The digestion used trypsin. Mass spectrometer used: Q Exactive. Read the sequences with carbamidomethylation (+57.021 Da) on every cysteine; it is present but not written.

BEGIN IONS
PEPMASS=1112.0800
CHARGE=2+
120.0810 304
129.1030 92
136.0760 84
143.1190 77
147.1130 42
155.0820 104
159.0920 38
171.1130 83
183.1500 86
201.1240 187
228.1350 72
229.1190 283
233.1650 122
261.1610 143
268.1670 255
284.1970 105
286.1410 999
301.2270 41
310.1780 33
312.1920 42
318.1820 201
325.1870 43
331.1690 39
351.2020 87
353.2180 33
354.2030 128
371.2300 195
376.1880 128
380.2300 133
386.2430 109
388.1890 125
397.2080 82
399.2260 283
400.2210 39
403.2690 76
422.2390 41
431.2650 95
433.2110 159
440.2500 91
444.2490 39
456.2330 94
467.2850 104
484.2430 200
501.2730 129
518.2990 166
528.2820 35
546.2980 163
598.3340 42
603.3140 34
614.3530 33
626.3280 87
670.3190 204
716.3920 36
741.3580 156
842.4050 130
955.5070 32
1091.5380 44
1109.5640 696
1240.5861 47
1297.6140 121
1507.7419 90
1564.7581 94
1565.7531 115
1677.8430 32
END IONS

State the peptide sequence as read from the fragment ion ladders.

The precursor m/z of 1112.0800 at charge 2+ translates to a neutral mass of 2222.145 Da.

y ions in order from the C-terminus, measured from water plus a proton (19.018):
y1 147.1130: +128.0952 = K
y2 310.1780: +163.0650 = Y
y3 397.2080: +87.0300 = S
y4 484.2430: +87.0350 = S
y5 670.3190: +186.0760 = W
y6 741.3580: +71.0390 = A
y7 842.4050: +101.0470 = T
y8 955.5070: +113.1020 = L/I
y10 1109.5640: +154.0570 = a gap that may be G + P (this step gives no order)
y11 1240.5861: +131.0221 = M
y12 1297.6140: +57.0279 = G
y14 1507.7419: +210.1279 = a gap that may be L/I + P (this step gives no order)
y15 1564.7581: +57.0162 = G
y16 1677.8430: +113.0849 = L/I
Going from the last y ion to the whole peptide (MH+): 545.31 = a stretch that the mass alone does not identify

Here is the b series, read from the N-terminus and starting from a proton (1.007):
b2 229.1190: +228.1117 = a gap that may be D + L/I, or E + V, or M + P (this step gives no order)
b3 286.1410: +57.0220 = G
b4 399.2260: +113.0850 = L/I
b5 546.2980: +147.0720 = F
b7 716.3920: +170.0940 = a gap that may be A + V, or G + L/I (this step gives no order)

Putting the steps together: [228.1117 Da]GLFLG[210.1279 Da]GM[154.0570 Da]LTAWSSYK. This is not a full sequence. L is written for L/I.

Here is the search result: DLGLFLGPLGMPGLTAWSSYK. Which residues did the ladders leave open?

The gap of 228.1117 is DL, calculated 228.111.
The gap of 210.1279 is PL, calculated 210.137.
The gap of 154.0570 is PG, calculated 154.074.
Calculated mass 2222.145 Da; observed 2222.145 Da.

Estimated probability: 99%
Annotated peaks: [(120.0810, "immonium F"), (129.1030, "y1-H2O"), (136.0760, "immonium Y"), (143.1190, "int LG-CO"), (147.1130, "y1"), (155.0820, "int GP"), (159.0920, "immonium W"), (171.1130, "int LG"), (201.1240, "a2"), (229.1190, "b2"), (233.1650, "int LF-CO"), (261.1610, "int LF"), (268.1670, "int LGP"), (284.1970, "int LGL"), (286.1410, "b3"), (310.1780, "y2"), (318.1820, "int GLF"), (325.1870, "int GPLG"), (371.2300, "a4"), (397.2080, "y3"), (399.2260, "b4"), (431.2650, "int LGLF"), (440.2500, "int PGLTA"), (484.2430, "y4"), (518.2990, "a5"), (528.2820, "b5-H2O"), (546.2980, "b5"), (626.3280, "int PGLTAW"), (670.3190, "y5"), (716.3920, "b7"), (741.3580, "y6"), (842.4050, "y7"), (955.5070, "y8"), (1091.5380, "y10-H2O"), (1109.5640, "y10"), (1240.5861, "y11"), (1297.6140, "y12"), (1507.7419, "y14"), (1564.7581, "y15"), (1565.7531, "y15 13C"), (1677.8430, "y16")]